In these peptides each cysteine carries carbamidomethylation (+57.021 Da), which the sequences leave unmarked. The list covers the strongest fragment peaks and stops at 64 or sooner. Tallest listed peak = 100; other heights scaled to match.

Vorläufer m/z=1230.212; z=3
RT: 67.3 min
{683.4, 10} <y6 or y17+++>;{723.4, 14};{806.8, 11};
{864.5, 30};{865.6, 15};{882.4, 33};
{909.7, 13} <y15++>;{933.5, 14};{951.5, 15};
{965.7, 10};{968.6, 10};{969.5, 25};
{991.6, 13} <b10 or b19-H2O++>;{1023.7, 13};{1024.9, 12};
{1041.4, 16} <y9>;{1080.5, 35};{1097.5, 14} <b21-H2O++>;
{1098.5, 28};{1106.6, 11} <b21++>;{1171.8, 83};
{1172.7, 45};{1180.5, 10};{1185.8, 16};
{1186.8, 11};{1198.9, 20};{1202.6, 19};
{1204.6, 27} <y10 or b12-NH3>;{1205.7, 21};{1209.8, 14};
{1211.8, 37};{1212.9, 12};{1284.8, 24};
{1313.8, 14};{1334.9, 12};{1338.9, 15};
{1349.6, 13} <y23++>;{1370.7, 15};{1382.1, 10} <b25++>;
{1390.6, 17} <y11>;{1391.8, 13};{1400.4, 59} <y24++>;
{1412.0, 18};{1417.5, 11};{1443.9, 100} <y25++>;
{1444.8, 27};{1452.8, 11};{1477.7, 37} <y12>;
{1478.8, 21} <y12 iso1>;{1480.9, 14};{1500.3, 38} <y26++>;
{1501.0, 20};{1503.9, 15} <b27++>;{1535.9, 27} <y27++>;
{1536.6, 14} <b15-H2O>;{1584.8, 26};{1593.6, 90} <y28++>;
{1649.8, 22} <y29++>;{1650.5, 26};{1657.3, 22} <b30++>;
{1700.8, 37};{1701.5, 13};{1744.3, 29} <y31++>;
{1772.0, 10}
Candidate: N[Deamidated]SSTIDALSTMVM[Oxidation]EGSMVKVISWYDNESGYSNR, probability 0.35 / N[Deamidated]SSTIDALSTM[Oxidation]VMEGSMVKVISWYDNESGYSNR, probability 0.20 / N[Deamidated]SSTIDALSTMVMEGSM[Oxidation]VKVISWYDNESGYSNR, probability 0.05 / another sequence or form, probability 0.40
Positional isomers that this scan does not fully resolve.

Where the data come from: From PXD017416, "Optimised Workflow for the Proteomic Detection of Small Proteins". Sample organism: Bacillus subtilis subsp. subtilis str. 168. Sample conditions: strain: 168 trp+; material: cells (intracellular proteins); extract: Arg-C digest; method: LTQ Orbitrap Elite, CID. The experiment used CID for fragmentation. Fragments were measured at unit resolution, so match them within 0.5 m/z.